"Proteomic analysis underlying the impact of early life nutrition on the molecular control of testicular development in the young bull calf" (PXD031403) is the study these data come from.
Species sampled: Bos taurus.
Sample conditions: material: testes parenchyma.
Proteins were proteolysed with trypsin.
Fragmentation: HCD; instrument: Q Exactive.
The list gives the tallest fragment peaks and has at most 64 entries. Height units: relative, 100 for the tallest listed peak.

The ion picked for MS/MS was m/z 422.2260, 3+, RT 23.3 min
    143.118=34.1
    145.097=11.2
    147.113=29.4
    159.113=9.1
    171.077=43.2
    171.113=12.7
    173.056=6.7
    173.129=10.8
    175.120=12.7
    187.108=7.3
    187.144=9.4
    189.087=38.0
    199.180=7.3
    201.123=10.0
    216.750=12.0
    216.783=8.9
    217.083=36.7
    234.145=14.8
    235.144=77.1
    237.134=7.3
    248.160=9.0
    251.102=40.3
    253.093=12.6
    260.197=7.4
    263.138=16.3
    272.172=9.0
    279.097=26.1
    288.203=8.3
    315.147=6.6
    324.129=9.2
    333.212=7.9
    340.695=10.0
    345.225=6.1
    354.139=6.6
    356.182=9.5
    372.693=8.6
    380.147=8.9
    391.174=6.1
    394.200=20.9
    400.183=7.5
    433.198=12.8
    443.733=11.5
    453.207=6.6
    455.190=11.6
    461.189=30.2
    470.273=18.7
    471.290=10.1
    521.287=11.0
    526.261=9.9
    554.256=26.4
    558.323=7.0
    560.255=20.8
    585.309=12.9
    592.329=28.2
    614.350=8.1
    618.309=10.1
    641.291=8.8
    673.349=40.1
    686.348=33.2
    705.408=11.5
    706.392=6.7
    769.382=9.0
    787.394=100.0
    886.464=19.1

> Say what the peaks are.
147.113 y1, 248.160 y2, 521.287 y5, 592.329 y6, 705.408 y7, 253.093 b2, 324.129 b3, 461.189 b4, 560.255 b5, 673.349 b6, 372.693 b7++

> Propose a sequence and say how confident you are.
{"DHAHVLAVSSTK": "very high, 99%"}

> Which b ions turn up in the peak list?
b2, b3, b4, b5, b6 and b7.

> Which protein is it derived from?
3-oxoacyl-[acyl-carrier-protein] synthase, mitochondrial (OXSM, Q0VCA7), residues 370 to 381.